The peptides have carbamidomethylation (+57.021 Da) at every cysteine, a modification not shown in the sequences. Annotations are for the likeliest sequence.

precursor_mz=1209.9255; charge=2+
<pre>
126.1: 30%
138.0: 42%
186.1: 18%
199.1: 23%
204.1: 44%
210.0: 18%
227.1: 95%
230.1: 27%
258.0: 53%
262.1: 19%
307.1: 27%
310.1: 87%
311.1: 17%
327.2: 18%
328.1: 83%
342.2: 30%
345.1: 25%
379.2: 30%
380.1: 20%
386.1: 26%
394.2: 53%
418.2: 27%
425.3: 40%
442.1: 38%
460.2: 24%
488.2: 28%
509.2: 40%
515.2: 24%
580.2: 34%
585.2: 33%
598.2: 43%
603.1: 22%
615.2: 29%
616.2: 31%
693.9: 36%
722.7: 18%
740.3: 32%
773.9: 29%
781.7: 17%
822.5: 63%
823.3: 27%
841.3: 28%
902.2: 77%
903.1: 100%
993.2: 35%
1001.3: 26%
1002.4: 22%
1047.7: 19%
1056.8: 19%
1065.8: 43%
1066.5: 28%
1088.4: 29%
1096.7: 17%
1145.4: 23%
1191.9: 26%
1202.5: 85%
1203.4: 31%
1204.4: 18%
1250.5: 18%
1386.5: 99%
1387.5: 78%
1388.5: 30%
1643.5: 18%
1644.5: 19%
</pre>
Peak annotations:
307.1 y2+
394.2 y3+
509.2 y4+
580.2 y5+
740.3 y6+
841.3 y7+
1001.3 y8+
1088.4 y9+
1145.4 y10+
1202.5 y11+
1386.5 y13+
693.9 y13++
773.9 y14++
1643.5 y15+
822.5 y15++
902.2 y16++
1065.8 y19++
386.1 b3+
515.2 b4+
616.2 b5+
823.3 y7-H2O+
598.2 b5-H2O+
1203.4 y11+ isotope
1387.5 y13+ isotope
1644.5 y15+ isotope
Suggested sequence: (+42.01)-MDPETCPCPSGGSCTCADSCK [99%]
Modified residues: acetylation on the N-terminus
Matched intensity: 44%
Bonds covered: 17 of 20
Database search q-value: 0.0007
Protein match: Metallothionein-3 (MT3, P25713)
Location: 1-21
Species: Homo sapiens
Stretches of unproven order: M1-D2, P9-S10, C20-K21

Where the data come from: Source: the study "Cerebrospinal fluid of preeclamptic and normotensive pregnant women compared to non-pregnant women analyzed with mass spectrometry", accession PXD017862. The sample is from Homo sapiens. Conditions of this sample: material: cerebrospinal fluid; clinical group: non-pregnant. Digested with trypsin. Mass spectrometer: Orbitrap Fusion Lumos. Fragmentation method: HCD. Fragment m/z values are accurate only to about 0.5.